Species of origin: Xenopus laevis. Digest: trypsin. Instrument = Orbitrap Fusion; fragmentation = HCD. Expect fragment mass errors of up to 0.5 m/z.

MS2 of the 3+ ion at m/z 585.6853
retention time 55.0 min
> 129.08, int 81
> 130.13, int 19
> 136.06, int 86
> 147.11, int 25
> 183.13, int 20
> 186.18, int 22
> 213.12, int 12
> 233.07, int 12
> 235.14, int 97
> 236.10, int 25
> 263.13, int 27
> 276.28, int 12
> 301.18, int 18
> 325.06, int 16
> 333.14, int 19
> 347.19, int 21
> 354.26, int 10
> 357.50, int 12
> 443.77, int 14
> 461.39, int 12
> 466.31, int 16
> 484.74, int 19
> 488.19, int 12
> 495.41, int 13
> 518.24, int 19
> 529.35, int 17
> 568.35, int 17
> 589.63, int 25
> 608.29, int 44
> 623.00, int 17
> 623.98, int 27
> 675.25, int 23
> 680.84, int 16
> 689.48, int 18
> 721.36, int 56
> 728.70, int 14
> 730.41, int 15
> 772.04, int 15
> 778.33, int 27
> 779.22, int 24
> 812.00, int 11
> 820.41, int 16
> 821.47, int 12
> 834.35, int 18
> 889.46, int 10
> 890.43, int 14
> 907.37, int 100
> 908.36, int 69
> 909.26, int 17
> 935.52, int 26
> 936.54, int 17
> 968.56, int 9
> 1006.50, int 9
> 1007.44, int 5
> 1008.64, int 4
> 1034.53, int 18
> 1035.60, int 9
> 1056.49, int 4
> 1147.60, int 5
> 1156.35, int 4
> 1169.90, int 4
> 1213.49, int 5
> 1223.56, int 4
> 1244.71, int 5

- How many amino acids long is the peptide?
  Number of residues: 16.

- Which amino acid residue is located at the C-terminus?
  K (lysine).

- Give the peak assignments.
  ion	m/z
y(1)-H2O	129.08
y(1)	147.11
y(3)	333.14
b(9)++	461.39
y(9)++ or b(10)++	518.24
y(5) or b(6)	608.29
y(11)++	623.00
y(12)++	680.84
y(6) or b(7)	721.36
b(8)	820.41
y(7)	834.35
y(8)	935.52
y(8) iso1	936.54
y(9) or b(10)	1034.53
y(11)	1244.71

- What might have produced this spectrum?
  LGKPDPIVTIIFKGEK (prob. 99%)

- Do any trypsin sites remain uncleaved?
  Missed cleavage count: 1; located after K13.

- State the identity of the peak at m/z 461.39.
  mz=461.39; ion=b(9)++; description=the first 9 residues (LGKPDPIVT), charge 2+

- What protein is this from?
  Myoferlin isoform X1 (myof.L, A0A8J0T9Y7), residues 17 to 32 (other genes whose proteins hold it: 2).

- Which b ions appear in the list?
  b8 and b9.